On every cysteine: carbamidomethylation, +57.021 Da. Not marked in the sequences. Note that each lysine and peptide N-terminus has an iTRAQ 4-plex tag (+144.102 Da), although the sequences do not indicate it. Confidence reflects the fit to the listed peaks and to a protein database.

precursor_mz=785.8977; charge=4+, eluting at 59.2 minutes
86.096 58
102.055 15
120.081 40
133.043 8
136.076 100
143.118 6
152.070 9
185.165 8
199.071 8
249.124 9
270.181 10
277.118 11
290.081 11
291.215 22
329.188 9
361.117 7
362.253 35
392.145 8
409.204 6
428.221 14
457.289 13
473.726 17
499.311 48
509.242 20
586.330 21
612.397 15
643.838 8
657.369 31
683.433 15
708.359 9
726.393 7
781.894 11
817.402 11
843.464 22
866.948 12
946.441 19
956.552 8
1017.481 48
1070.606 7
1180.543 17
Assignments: none
Candidate sequences: none found

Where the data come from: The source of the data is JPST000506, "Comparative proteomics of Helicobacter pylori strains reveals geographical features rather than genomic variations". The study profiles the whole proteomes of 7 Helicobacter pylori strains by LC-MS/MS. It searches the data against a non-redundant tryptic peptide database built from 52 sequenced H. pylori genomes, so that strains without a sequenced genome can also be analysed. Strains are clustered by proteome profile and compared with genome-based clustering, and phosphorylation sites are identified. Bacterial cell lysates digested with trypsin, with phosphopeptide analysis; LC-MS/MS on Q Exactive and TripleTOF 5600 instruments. Recorded for this sample: organism: Helicobacter pylori. The peptides result from digestion with trypsin.